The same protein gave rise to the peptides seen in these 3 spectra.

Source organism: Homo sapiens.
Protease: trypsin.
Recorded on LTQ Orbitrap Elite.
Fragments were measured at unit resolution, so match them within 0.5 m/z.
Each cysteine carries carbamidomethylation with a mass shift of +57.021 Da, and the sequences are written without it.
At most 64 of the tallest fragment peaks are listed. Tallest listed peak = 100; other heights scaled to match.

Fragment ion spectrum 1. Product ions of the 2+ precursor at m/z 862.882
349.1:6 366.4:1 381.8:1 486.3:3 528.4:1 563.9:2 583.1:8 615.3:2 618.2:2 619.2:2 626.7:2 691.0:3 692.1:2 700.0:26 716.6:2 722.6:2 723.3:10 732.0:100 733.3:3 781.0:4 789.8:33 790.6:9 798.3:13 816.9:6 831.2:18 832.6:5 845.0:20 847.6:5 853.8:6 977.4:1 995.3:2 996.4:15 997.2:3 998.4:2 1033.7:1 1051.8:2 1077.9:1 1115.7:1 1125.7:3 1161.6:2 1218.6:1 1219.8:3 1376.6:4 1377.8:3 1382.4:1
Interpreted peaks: 732.0 y13++ | 789.8 y14++ | 723.3 y13-H2O++ or y13-NH3++ | 853.8 precursor-H2O++ | 349.1 y3 | 1376.6 b12 | 486.3 y4 | 1377.8 b12 iso1 | 1161.6 y10
Best hit: FDPM[Oxidation]GQQTCSAHPAR[Label:13C(6)] - 99%

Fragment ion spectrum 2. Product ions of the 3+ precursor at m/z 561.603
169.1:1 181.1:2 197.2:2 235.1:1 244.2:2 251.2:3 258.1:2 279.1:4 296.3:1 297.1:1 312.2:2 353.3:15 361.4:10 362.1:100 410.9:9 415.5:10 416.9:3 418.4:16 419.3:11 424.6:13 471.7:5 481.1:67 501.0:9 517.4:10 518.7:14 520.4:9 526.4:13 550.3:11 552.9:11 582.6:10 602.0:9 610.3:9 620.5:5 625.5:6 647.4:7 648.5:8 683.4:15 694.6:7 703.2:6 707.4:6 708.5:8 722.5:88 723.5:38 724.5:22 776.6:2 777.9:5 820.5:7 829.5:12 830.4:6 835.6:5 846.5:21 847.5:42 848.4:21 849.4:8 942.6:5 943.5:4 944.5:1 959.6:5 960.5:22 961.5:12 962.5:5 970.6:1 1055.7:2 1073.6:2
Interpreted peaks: 481.1 y4 | 846.5 b6 | 683.4 b5 | 353.3 y3 | 829.5 b6-NH3 | 582.6 y9++ | 501.0 y8++ | 520.4 b4 | 602.0 b9++ | 610.3 y5 | 820.5 y7-NH3 | 703.2 y11++ | 707.4 y6-NH3 | 830.4 b6-NH3 iso1 | 959.6 b7 | 942.6 b7-NH3 | 251.2 a2 | 776.6 y12++ | 1073.6 b8
Best hit: MFLQYYLNEQGDR[Label:13C(6)] - 99%

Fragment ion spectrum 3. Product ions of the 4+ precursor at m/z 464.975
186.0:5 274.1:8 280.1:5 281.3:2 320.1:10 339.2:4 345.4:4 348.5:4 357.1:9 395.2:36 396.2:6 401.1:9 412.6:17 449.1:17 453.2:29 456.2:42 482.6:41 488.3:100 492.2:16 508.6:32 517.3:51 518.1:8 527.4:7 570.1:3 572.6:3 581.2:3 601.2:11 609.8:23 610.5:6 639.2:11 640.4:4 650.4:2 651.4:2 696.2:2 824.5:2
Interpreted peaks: 488.3 y13+++ | 517.3 y9++ | 456.2 y12+++ | 395.2 b3 | 453.2 y8++ | 609.8 y11++ | 412.6 b7++ | 492.2 b4 | 601.2 y11-NH3++ or y11-H2O++ | 639.2 b5 | 320.1 b5++ | 401.1 y11-H2O+++ or y11-NH3+++ | 527.4 b9++ | 396.2 b3 iso1 | 280.1 b2 | 348.5 b6++ | 640.4 b5 iso1 | 345.4 y9+++ | 581.2 y10++ | 696.2 b6
Best hit: K[Label:2H(4)]FDPM[Oxidation]GQQTCSAHPAR[Label:13C(6)] - 99%

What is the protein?
H/ACA ribonucleoprotein complex subunit 3 (NOP10, Q9NPE3).

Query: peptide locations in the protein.
MFLQYYLNEQGDR (1-13), KFDPMGQQTCSAHPAR (19-34), FDPMGQQTCSAHPAR (20-34).

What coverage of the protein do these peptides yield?
They cover 45% of the protein, 29 of its 64 residues.